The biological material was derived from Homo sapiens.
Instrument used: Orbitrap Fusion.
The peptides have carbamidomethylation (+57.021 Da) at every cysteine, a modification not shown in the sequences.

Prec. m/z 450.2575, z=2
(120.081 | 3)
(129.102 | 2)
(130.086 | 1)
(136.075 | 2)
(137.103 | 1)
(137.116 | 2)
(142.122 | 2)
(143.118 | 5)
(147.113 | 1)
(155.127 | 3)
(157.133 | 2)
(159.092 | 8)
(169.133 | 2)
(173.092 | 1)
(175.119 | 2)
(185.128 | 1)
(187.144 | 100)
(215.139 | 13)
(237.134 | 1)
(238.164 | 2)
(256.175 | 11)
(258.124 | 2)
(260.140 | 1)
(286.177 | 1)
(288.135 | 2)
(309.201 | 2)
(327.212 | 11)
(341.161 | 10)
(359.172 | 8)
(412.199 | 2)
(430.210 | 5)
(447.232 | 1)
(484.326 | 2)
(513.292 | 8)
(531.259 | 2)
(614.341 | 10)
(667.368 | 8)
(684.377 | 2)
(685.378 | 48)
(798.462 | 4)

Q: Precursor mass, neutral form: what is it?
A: 898.500 Da, where the mass equals 2 times (m/z − 1.00728).

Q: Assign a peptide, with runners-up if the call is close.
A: TLATWATK(+8) (99%)

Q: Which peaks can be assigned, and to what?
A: 137.116 is y1-H2O | 155.127 is y1 | 157.133 is int. LA-CO | 159.092 is Imm-W | 173.092 is int. AT | 185.128 is int. LA | 187.144 is a2 | 215.139 is b2 | 238.164 is y2-H2O | 256.175 is y2 | 258.124 is int. WA | 260.140 is int. TW-CO | 286.177 is b3 | 288.135 is int. TW | 309.201 is y3-H2O | 327.212 is y3 | 341.161 is int. ATW-H2O | 359.172 is int. ATW | 430.210 is int. ATWA | 513.292 is y4 | 614.341 is y5 | 667.368 is y6-H2O | 685.378 is y6 | 798.462 is y7

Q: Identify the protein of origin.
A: Importin subunit beta-1 (KPNB1, Q14974), residues 860 to 867.